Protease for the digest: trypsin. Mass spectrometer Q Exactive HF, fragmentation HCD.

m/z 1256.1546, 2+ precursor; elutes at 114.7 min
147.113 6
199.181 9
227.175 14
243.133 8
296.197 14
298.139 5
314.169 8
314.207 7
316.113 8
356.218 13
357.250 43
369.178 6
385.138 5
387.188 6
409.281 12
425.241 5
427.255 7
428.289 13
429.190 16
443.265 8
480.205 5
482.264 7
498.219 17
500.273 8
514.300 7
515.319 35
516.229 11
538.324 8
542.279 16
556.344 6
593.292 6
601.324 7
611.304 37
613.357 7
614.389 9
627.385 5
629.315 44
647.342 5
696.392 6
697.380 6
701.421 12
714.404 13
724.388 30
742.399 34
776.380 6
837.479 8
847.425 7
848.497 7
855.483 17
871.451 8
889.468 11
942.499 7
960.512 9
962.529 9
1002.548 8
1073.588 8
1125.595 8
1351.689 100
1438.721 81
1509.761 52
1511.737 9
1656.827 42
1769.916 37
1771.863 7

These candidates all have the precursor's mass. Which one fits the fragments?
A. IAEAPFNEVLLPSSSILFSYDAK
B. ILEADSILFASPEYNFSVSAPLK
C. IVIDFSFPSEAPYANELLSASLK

ILEADSILFASPEYNFSVSAPLK (B). The b and y ions that match come to 3 for A, 22 for B and 1 for C.

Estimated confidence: 99%
Fragment matches: y1 147.113, y3 357.250, y4 428.289, y5 515.319, y6 614.389, y7 701.421, y9 962.529, y10 1125.595, y12 1351.689, y13 1438.721, y14 1509.761, y15 1656.827, y16 1769.916, b2 227.175, b3 356.218, b4 427.255, b5 542.279, b6 629.315, b7 742.399, b8 855.483, b9 1002.548, b10 1073.588, b6-H2O 611.304, b7-H2O 724.388, b8-H2O 837.479, a2 199.181, a7 714.404, internal LE 243.133, internal SIL-H2O 296.197, internal LEA 314.169, internal SIL 314.207, internal EAD 316.113, internal ADSI 387.188